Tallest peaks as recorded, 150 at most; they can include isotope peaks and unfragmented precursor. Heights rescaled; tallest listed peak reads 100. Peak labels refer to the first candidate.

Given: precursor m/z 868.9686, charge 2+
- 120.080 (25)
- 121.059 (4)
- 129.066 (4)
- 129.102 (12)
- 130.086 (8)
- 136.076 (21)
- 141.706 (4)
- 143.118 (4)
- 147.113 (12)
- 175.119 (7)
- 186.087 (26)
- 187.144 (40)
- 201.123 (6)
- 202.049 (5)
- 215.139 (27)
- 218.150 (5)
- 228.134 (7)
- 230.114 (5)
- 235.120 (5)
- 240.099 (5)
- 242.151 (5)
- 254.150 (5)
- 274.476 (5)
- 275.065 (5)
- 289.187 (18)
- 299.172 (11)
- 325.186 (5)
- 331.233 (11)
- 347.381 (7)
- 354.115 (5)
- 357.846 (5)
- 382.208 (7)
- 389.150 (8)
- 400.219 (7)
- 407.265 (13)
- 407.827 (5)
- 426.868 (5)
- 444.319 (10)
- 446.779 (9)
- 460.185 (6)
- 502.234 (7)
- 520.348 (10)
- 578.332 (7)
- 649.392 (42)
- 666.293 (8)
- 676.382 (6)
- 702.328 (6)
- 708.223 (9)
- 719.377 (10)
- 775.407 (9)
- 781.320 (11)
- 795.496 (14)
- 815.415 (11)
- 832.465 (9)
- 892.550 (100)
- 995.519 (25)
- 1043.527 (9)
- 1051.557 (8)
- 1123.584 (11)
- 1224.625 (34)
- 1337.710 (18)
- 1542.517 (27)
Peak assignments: 129.102 y1-H2O, 130.086 y1-NH3, 136.076 Imm-Y, 147.113 y1, 187.144 a2, 201.123 y2-NH3, 215.139 b2, 218.150 y2, 254.150 b3-H2O, 299.172 int. LGQ, 331.233 y3, 382.208 b4-H2O, 389.150 int. LC(+57.02)D, 400.219 b4, 444.319 y4, 502.234 int. LC(+57.02)DI, 719.377 y6, 832.465 y7, 995.519 y8, 1123.584 y9, 1224.625 y10, 1337.710 y11
First choice: TLGQITQYLC(+57.02)DIIAK (almost certain, 99%)
Modified residues: carbamidomethylation on C10 | Formula: C77H129N19O24S | Mass error: +2.8 ppm | Cleavages seen: 11 of 14 | Measured neutral mass: 1735.923 Da | Order taken from the database: T1-L2, G3-Q4, C10-D11

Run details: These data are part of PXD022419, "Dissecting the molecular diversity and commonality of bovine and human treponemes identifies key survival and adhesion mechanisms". The sample: organism: Treponema phagedenis; material: cell pellet. Peptides were generated by digestion with trypsin. Run on Q Exactive.